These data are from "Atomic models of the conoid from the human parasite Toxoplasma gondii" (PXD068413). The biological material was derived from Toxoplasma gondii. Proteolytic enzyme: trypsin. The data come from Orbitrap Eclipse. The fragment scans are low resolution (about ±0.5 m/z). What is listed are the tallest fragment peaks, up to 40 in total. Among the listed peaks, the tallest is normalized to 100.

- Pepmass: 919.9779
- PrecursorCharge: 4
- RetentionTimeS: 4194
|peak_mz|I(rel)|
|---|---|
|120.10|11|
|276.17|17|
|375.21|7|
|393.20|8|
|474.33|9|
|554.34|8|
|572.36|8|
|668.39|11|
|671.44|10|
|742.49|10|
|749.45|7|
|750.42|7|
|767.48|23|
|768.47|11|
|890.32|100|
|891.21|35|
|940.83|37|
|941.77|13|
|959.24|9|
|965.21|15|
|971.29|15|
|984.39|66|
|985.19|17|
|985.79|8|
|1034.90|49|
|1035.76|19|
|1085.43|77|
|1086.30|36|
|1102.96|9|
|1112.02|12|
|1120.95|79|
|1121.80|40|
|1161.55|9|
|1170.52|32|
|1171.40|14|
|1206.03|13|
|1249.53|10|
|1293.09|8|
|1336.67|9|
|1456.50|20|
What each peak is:
- y(18) 2+, 940.83
- y(19) 2+, 984.39
- y(20) 2+, 1034.90
- y(21) 2+, 1085.43
- y(22) 2+, 1120.95
- y(23) 2+, 1170.52
- y(24) 2+, 1206.03
- y(27) 2+, 1336.67
- y(30) 3+, 971.29
- b(2), 276.17
- b(6), 668.39
- b(7), 767.48
- y(10)-H2O, 985.79
- b(7)-H2O, 749.45
- y(17) 2+ or b(19)-H2O 2+, 890.32
- y(22)-H2O 2+ or y(22)-NH3 2+, 1112.02
- y(23)-H2O 2+ or y(23)-NH3 2+, 1161.55
- y(25) 2+ or b(13)-H2O, 1249.53
- F immonium, 120.10
- b(7) isotope, 768.47
Sequence: FQSYAAVPAASSSAVATTSTPIQRPLASQSTPGSALR, probable
Modifications: none | Theoretical neutral mass: 3675.8857 Da | Precursor error: -0.9 ppm | Bonds covered: 11 of 36 | Protein's organism: Toxoplasma gondii | Precursor neutral mass: 3675.882 Da